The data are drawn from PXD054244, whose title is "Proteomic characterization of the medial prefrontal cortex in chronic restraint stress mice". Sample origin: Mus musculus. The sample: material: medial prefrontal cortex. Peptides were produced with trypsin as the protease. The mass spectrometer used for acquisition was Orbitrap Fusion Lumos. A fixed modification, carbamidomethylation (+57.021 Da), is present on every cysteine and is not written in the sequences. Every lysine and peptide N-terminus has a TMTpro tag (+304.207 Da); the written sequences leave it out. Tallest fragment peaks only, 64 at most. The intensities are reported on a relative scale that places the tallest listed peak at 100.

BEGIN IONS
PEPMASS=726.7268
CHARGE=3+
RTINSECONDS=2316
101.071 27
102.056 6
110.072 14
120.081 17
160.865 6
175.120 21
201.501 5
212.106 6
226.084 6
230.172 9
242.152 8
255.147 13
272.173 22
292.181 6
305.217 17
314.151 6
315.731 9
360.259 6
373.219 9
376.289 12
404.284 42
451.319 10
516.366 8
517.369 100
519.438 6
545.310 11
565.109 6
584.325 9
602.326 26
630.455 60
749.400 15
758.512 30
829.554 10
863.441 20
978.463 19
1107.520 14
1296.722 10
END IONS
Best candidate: VLIQANQEDNFGTATPR (almost certain, 99%)
Mods: only the fixed ones | Chemical formula: C88[13C]7H153N25[15N]2O31 | Monoisotopic mass: 2177.1401 Da | Error: +8.5 ppm | Explained intensity: 82% | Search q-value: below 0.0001 | Source protein: Nuclear pore complex protein Nup107 (Nup107, Q8BH74) | Protein positions: 32-48 | Stretches of unproven order: N6-Q7, T13-A14
Peak annotations: 101.071 Q immonium | 102.056 E immonium | 120.081 F immonium | 175.120 y1 | 242.152 int. IQ | 255.147 y2-NH3 | 272.173 y2 | 305.217 whole tag | 373.219 y3 | 376.289 a1 | 404.284 b1 | 517.369 b2 | 545.310 y5 | 584.325 y6-H2O | 602.326 y6 | 630.455 b3 | 749.400 y7 | 758.512 b4 | 829.554 b5 | 863.441 y8 | 978.463 y9 | 1107.520 y10